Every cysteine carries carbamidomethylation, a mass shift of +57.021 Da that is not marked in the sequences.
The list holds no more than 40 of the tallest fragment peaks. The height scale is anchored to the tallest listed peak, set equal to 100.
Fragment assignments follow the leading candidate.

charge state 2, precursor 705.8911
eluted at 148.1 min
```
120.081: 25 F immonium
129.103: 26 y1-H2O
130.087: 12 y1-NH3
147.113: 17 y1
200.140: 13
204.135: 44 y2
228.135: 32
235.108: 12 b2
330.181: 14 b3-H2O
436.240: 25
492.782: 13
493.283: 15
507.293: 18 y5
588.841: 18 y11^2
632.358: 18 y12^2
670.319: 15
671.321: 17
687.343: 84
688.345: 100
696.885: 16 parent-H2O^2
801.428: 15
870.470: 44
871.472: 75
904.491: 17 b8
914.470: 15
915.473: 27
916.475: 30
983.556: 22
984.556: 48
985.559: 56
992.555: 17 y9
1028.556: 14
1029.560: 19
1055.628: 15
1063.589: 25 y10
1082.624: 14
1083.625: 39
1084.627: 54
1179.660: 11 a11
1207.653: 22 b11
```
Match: FSIATLRDFGVGK
Est. probability: 99%
Other contenders: -
Mods: none | Calculated monoisotopic mass: 1409.7667 Da | Intensity explained: 28% | Bonds covered: 7 of 12 | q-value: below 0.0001 | Protein match: Cytochrome P450 2A5 (Cyp2a5, P20852)

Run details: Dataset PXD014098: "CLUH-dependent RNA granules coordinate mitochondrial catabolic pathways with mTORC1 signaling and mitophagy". The biological source of the sample is Mus musculus. Sample conditions: material: primary hepatocytes; genotype: liver-specific Cluh knockout. Digestion of the proteins employed trypsin. Fragmentation by HCD; spectra measured on Q Exactive.